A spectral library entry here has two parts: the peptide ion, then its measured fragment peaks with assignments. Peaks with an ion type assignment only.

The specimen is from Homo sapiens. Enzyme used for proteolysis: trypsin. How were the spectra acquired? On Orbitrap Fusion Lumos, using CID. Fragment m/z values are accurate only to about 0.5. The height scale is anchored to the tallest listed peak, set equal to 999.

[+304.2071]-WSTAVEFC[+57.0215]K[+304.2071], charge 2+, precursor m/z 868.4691
451.42	591	y1
463.36	225	a1
491.26	506	b1
578.44	344	b2
611.38	509	y2
750.45	706	b4
758.50	988	y3
849.38	402	b5
859.47	257	precursor-18^2
887.55	754	y4
888.40	227	y4 isotope
978.54	887	b6
979.55	308	b6 isotope
986.52	467	y5
1057.58	555	y6
1125.54	416	b7
1158.67	441	y7
1245.61	999	y8
1246.66	430	y8 isotope
1285.63	240	b8
Probability: 99%